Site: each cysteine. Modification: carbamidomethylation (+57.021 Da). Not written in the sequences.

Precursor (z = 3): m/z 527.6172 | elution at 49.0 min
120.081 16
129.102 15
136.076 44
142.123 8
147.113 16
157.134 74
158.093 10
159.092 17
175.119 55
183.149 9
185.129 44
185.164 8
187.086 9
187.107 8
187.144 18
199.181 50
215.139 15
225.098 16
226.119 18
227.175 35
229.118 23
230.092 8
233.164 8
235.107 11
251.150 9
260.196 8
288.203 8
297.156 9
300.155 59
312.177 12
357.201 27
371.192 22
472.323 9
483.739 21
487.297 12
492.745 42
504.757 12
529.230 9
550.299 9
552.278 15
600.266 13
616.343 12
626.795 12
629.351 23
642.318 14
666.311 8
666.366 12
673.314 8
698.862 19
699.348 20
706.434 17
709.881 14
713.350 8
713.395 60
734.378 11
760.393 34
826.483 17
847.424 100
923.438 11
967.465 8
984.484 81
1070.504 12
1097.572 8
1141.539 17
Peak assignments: 175.119 is y1 +R, 312.177 is y2 +H, 629.351 is y5 +GFI, 760.393 is y6 +M, 847.424 is y7 +S, 984.484 is y8 +H, 492.745 is y8++, 1097.572 is y9 +I, 642.318 is y11++ +DA, 698.862 is y12++ +L, 734.378 is y13++ +A, 185.129 is b2 +LA, 158.093 is y1-NH3, 967.465 is y8-NH3, 483.739 is y8-H2O++, 157.134 is a2, 225.098 is HS internal, 229.118 is LD internal, 251.150 is IH internal, 300.155 is ALD internal, 371.192 is ALDA internal, 120.081 is immonium F
Candidates:
  LALDAIHSMGFIHR (prob. 99%)
Molecular formula: C71H113N21O18S | Precursor mass error: +0.3 ppm | Bond coverage: 10 of 13 | Species: Homo sapiens | Precursor neutral mass: 1579.830 Da | Residues whose order the peaks leave open: D4-A5, G10-I12

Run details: Origin (species): Homo sapiens. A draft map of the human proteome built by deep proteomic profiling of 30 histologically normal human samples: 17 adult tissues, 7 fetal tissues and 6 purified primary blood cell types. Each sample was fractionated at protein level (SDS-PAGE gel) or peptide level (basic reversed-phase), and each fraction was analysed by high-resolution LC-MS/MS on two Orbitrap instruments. Sample conditions: clinical group: histologically normal; time: adult; material: monocytes; extract: basic reversed-phase peptide fractionation; method: basic reversed-phase fractionation, LTQ Orbitrap Elite; fraction: 05. MS2 fragmentation method: HCD.